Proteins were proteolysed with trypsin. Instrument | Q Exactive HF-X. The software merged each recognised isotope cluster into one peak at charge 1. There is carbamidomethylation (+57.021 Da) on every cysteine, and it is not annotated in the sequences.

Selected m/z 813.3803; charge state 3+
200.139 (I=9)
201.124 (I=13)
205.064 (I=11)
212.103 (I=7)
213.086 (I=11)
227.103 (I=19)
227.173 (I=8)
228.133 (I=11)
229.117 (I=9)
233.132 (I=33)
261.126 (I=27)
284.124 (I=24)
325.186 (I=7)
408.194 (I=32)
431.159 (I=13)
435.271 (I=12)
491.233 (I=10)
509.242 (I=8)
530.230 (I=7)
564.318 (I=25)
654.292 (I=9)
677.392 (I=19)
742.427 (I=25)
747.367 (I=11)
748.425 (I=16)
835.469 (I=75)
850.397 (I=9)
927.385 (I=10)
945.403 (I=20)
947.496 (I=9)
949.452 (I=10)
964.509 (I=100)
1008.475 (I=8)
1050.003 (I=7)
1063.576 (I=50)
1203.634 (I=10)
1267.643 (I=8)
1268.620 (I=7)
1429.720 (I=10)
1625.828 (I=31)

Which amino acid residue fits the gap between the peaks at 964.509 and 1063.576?
Gap: 99.067 | Match: valine (V) | Residue mass: 99.068

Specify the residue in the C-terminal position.
Arginine (R)

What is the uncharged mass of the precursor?
Evaluating 3 × (m/z − 1.00728) gives 2437.119 Da.

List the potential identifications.
M[Oxidation]LFTYGDTPEGM[Oxidation]VESALEFIR (confidence 0.99)

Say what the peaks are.
201.124: int. VE-CO
205.064: int. GM[Oxidation]
227.103: int. PE
229.117: int. VE
233.132: a2
261.126: b2
284.124: int. PEG
408.194: b3
431.159: int. PEGM[Oxidation]
435.271: y3
491.233: b4-H2O
509.242: b4
530.230: int. PEGM[Oxidation]V
564.318: y4
654.292: b5-H2O
677.392: y5
747.367: y13(2+)
748.425: y6
835.469: y7
927.385: b8-H2O
945.403: b8
964.509: y8
1063.576: y9
1203.634: y11-CH4SO
1267.643: y11

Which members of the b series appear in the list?
b2, b3, b4 and b8.

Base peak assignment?
Ion y8 is the peak at m/z 964.509: the last 8 residues (ESALEFIR), charge 1+.

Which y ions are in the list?
y3, y4, y5, y6, y7, y8, y9, y11 and y13.

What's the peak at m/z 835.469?
Assignment for m/z 835.469: y7, i.e. the last 7 residues (SALEFIR), charge 1+.